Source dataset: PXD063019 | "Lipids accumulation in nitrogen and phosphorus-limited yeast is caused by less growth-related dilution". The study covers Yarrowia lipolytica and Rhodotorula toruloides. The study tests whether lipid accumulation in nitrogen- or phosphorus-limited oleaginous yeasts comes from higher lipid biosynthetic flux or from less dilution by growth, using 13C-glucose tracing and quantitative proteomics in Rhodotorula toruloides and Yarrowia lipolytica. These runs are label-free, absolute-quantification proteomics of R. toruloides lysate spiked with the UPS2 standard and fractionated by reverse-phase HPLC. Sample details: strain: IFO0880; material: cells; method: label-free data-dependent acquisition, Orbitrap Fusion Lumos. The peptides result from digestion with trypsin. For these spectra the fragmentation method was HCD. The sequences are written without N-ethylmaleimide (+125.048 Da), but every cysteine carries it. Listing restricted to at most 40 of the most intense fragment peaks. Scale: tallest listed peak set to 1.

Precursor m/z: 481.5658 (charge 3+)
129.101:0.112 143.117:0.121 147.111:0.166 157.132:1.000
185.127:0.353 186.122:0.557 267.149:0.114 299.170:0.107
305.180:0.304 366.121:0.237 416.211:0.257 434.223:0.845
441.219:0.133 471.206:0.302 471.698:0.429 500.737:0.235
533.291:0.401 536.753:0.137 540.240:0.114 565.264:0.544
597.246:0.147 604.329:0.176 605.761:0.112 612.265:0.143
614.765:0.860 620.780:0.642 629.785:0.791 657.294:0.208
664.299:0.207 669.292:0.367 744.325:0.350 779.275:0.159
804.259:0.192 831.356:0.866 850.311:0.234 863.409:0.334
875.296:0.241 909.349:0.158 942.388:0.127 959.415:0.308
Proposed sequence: ALEGLQSSSEHER (very strong)
Formula: C58H95N19O24 | Calculated monoisotopic mass: 1441.6797 Da | Share of listed intensity explained: 50% | Observed mass: 1441.676 Da
Labelled peaks: a2 = 157.132 | y7 = 831.356 | y11++ = 629.785 | y11-H2O++ = 620.780 | y10++ = 565.264 | y8-NH3++ = 471.698 | b2 = 185.127 | y6 = 744.325 | y8 = 959.415 | y8-H2O++ = 471.206 | int. LQSS = 416.211 | y5 = 657.294 | y9++ = 536.753 | y3 = 441.219 | y8-NH3 = 942.388 | int. GLQ = 299.170
Apparently also in the isolation window: NVCHGSDAVESAK (3+), giving y1 = 147.111 | y3 = 305.180 | y4 = 434.223 | y5 = 533.291 | y6 = 604.329 | y9 = 863.409 | b8 = 909.349